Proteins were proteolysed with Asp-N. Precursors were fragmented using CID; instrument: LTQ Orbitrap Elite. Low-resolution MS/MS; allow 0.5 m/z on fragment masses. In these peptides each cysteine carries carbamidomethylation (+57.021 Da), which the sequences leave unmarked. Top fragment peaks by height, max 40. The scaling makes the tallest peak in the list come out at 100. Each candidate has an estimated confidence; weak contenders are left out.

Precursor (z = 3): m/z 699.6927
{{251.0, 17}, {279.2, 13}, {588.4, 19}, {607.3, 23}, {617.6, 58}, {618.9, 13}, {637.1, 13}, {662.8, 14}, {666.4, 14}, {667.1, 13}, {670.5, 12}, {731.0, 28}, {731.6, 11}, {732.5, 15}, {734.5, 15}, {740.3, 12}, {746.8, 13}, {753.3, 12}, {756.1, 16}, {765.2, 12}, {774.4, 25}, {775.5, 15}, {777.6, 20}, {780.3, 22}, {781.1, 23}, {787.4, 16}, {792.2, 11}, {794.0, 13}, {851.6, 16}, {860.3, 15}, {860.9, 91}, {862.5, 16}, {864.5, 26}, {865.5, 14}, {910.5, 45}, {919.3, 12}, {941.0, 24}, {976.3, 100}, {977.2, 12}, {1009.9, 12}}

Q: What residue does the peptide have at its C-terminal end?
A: It is alanine (A).

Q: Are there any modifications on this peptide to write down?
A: No.

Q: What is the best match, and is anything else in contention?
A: DYVCVKVPQFSWTRLAGA, firm

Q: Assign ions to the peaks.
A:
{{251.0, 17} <unassigned>, {279.2, 13} <b2+>, {588.4, 19} <y6+>, {607.3, 23} <y16+++>, {617.6, 58} <y11++>, {618.9, 13} <b10++>, {637.1, 13} <unassigned>, {662.8, 14} <b11++>, {666.4, 14} <unassigned>, {667.1, 13} <y12++>, {670.5, 12} <unassigned>, {731.0, 28} <y13++>, {731.6, 11} <unassigned>, {732.5, 15} <unassigned>, {734.5, 15} <unassigned>, {740.3, 12} <unassigned>, {746.8, 13} <unassigned>, {753.3, 12} <unassigned>, {756.1, 16} <unassigned>, {765.2, 12} <unassigned>, {774.4, 25} <y7+>, {775.5, 15} <y7+ isotope>, {777.6, 20} <unassigned>, {780.3, 22} <unassigned>, {781.1, 23} <unassigned>, {787.4, 16} <unassigned>, {792.2, 11} <unassigned>, {794.0, 13} <unassigned>, {851.6, 16} <unassigned>, {860.3, 15} <unassigned>, {860.9, 91} <y15++>, {862.5, 16} <unassigned>, {864.5, 26} <b7+>, {865.5, 14} <b7+ isotope>, {910.5, 45} <y16++>, {919.3, 12} <unassigned>, {941.0, 24} <unassigned>, {976.3, 100} <b16++>, {977.2, 12} <unassigned>, {1009.9, 12} <unassigned>}

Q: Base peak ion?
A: The identity of the m/z 976.3 peak is b16++: the first 16 residues (DYVCVKVPQFSWTRLA), charge 2+.

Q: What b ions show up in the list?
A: b2, b7, b10, b11 and b16.

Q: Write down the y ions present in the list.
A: y6, y7, y11, y12, y13, y15 and y16.